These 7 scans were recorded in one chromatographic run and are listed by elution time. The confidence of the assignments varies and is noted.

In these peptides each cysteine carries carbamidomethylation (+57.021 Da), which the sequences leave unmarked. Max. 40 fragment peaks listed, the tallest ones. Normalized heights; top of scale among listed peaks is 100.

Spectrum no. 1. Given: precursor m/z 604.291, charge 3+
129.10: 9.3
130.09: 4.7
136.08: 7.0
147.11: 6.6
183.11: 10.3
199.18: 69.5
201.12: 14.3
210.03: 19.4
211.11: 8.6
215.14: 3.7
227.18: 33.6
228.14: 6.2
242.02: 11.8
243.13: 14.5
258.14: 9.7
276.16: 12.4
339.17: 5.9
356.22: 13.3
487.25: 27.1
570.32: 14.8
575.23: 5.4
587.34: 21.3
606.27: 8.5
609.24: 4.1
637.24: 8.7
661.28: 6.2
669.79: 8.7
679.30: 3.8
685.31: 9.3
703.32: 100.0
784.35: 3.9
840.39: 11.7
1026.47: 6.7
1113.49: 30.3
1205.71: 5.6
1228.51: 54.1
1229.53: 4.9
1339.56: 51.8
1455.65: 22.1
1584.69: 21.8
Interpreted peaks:
- y1 +K, 147.11
- y2 +E, 276.16
- y6, 606.27
- y7 +P, 703.32
- y8 +H, 840.39
- y9 +W, 1026.47
- y10 +S, 1113.49
- y11 +N(deam), 1228.51
- y13 +VQ, 1455.65
- y14 +E, 1584.69
- b2 +IL, 227.18
- b3 +E, 356.22
- y1-H2O, 129.10
- y1-NH3, 130.09
- y2-H2O, 258.14
- y7-H2O, 685.31
- y12-NH3, 1339.56
- y12-H2O++, 669.79
- y14-NH3++, 784.35
- a2, 199.18
- internal LE-CO, 215.14
- internal VQ, 228.14
- internal LE, 243.13
Best candidate: ILEVQN(deam)SWHPGSGEEK
Est. probability: 95%
PTMs: deamidation on N6
Calculated monoisotopic mass: 1809.8533 Da

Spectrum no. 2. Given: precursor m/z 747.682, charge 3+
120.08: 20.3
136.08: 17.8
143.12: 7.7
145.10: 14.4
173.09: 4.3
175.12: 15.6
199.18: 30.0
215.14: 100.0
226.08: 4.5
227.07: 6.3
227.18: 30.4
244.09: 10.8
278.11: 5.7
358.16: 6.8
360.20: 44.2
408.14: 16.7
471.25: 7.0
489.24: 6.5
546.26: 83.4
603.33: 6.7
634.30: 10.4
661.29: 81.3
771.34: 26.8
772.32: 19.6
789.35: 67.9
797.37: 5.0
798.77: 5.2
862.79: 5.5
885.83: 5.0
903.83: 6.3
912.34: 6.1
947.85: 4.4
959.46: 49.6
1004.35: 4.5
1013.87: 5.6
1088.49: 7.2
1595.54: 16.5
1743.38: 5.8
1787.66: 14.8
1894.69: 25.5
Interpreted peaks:
- y1 +R, 175.12
- y3 +GQ, 360.20
- y4 +E, 489.24
- y5 +G, 546.26
- y6 +N(deam), 661.29
- y7 +Q, 789.35
- y9 +GL, 959.46
- y10 +E, 1088.49
- b2 +LL, 227.18
- y7-H2O, 771.34
- y7-NH3, 772.32
- a2, 199.18
- internal NE-H2O, 226.08
- internal NE, 244.09
- internal YN, 278.11
- internal IDE, 358.16
- internal DEY, 408.14
- internal LIDE, 471.25
- imm. Y, 136.08
Best candidate: LLIDEYYNEEGLQN(deam)GEGQR
Est. probability: 99%
PTMs: deamidation on N14
Calculated monoisotopic mass: 2240.0233 Da

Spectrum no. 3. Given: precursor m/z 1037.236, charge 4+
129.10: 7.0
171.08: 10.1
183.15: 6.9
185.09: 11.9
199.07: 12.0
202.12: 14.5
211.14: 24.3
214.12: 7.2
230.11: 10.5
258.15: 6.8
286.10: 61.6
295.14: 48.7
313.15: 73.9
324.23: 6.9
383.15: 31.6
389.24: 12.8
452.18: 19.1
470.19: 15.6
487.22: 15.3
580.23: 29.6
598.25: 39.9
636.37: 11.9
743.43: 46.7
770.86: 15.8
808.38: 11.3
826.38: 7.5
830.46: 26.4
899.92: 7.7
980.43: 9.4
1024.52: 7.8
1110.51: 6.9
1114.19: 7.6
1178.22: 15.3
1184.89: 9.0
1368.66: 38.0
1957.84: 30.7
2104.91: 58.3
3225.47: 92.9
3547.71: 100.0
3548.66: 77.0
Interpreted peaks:
- y3 +LEK, 389.24
- y7, 743.43
- y8 +S, 830.46
- y10 +GH, 1024.52
- y14, 1368.66
- y16++ +GD, 770.86
- y19 +CEQ, 1957.84
- y20 +F, 2104.91
- y30, 3225.47
- y33 +PLL, 3548.66
- b2 +(+26)-SG, 171.08
- b3 +D, 286.10
- b4 +P, 383.15
- b5 +S, 470.19
- b6 +Q, 598.25
- b8 +PL, 808.38
- y1-H2O, 129.10
- y2-H2O, 258.15
- y17-NH3++, 826.38
- b5-H2O, 452.18
- b6-H2O, 580.23
- internal PL-CO, 183.15
- internal PS, 185.09
- internal TQ-CO, 202.12
- internal PL, 211.14
- internal TQ, 230.11
- internal PSQ-H2O, 295.14
- internal PSQ, 313.15
- internal PLL, 324.23
- internal PSQPLL, 636.37
Best candidate: (+26)-SGDPSQPLLPQHSSLETQLFCEQGDGGTEGHSPSGILEK
Est. probability: 40%

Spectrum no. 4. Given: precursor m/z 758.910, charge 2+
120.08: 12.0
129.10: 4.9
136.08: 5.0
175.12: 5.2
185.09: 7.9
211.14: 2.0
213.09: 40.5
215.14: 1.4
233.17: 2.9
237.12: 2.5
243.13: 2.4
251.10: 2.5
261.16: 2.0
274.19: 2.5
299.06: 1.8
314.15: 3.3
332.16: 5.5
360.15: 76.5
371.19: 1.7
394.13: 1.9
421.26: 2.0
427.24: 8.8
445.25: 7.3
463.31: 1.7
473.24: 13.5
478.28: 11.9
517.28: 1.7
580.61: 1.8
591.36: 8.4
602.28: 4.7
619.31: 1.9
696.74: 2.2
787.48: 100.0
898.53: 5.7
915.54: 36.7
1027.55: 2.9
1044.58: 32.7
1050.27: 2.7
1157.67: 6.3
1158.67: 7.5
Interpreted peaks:
- y1 +R, 175.12
- y2 +V, 274.19
- y3 +F, 421.26
- y4 +G, 478.28
- y5 +L, 591.36
- y7 +PV, 787.48
- y8 +Q, 915.54
- y9 +E, 1044.58
- y10 +L, 1157.67
- b2 +(+26)-AD, 213.09
- b3 +F, 360.15
- b4 +L, 473.24
- b5 +E, 602.28
- y8-NH3, 898.53
- y9-NH3, 1027.55
- a2, 185.09
- a3, 332.16
- a4, 445.25
- internal LE-CO, 215.14
- internal FL-CO, 233.17
- internal LE, 243.13
- internal FL, 261.16
- internal LEQ, 371.19
Best candidate: (+26)-ADFLEQPVLGFVR
Est. probability: 90%
PTMs: an acetaldehyde adduct on the N-terminus
Calculated monoisotopic mass: 1515.8086 Da

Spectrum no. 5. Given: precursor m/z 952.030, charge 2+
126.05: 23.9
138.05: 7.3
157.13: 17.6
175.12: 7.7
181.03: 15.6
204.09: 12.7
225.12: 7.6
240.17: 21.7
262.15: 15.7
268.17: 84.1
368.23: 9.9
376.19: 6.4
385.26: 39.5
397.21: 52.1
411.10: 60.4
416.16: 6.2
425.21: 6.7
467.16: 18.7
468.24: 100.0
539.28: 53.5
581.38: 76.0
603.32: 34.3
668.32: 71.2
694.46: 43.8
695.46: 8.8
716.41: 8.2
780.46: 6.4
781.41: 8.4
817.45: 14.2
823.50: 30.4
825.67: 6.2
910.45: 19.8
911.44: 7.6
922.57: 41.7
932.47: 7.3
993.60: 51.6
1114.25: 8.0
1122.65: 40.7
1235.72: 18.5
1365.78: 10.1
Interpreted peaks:
- y1 +R, 175.12
- y3 +PI, 385.26
- y5 +PV, 581.38
- y6 +L, 694.46
- y7 +E, 823.50
- y8 +V, 922.57
- y9 +A, 993.60
- y10 +E, 1122.65
- y11 +L, 1235.72
- b2 +(+26)-LQ, 268.17
- b3 +E, 397.21
- b4 +A, 468.24
- b5 +A, 539.28
- b6 +E, 668.32
- b7 +L, 781.41
- b8 +E, 910.45
- y3-NH3, 368.23
- a2, 240.17
Best candidate: (+26)-LQEAAELEAVELPVPIR
Est. probability: 90%
PTMs: an acetaldehyde adduct on the N-terminus
Calculated monoisotopic mass: 1902.0462 Da

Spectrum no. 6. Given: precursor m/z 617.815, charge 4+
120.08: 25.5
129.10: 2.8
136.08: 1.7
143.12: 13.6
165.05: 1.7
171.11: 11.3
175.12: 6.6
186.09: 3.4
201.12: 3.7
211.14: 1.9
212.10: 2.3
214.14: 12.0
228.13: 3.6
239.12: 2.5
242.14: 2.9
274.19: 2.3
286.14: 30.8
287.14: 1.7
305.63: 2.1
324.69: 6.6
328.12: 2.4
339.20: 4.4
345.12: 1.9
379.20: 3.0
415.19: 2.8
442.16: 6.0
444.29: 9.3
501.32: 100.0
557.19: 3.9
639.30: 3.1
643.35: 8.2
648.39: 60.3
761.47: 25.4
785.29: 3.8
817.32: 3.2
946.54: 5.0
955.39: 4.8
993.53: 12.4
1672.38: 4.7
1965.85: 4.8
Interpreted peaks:
- y1 +R, 175.12
- y2 +V, 274.19
- y4 +GL, 444.29
- y5 +G, 501.32
- y6 +F, 648.39
- y6++, 324.69
- y7 +L, 761.47
- y9 +GQ, 946.54
- b2 +GL, 171.11
- b3 +D, 286.14
- b10, 955.39
- y12-H2O++, 643.35
- a2, 143.12
- internal GQ, 186.09
- internal PL, 211.14
- internal GGP, 212.10
- internal GGL, 228.13
- internal QTG, 287.14
- internal PDD, 328.12
- internal PLQ, 339.20
- internal QQTG, 415.19
- imm. F, 120.08
Best candidate: GLDLN(deam)GGPDDPLQQTGQLFGGLVR
Est. probability: 90%
PTMs: deamidation on N5
Calculated monoisotopic mass: 2467.2343 Da

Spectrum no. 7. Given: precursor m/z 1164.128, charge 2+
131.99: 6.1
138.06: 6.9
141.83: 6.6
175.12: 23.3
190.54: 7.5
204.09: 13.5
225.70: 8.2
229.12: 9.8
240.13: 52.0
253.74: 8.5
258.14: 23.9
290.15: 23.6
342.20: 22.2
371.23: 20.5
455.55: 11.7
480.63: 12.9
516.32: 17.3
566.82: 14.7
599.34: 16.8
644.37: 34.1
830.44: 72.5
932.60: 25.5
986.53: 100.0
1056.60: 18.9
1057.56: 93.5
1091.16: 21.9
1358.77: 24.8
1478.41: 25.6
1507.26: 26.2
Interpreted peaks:
- y1 +R, 175.12
- y2 +D, 290.15
- y4 +LL, 516.32
- y5 +Q, 644.37
- y7 +AN(deam), 830.44
- y9 +GV, 986.53
- y10 +A, 1057.56
- b3 +GTV, 258.14
- b4 +L, 371.23
- b6 +LD, 599.34
- b3-H2O, 240.13
- internal LD, 229.12
- internal LLD, 342.20
Best candidate: GTVLLDLQETSLAGVAN(deam)QLLDR
Est. probability: 85%
PTMs: deamidation on N17
Calculated monoisotopic mass: 2326.2380 Da

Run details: The digesting enzyme was trypsin. Analysis was carried out on Q Exactive.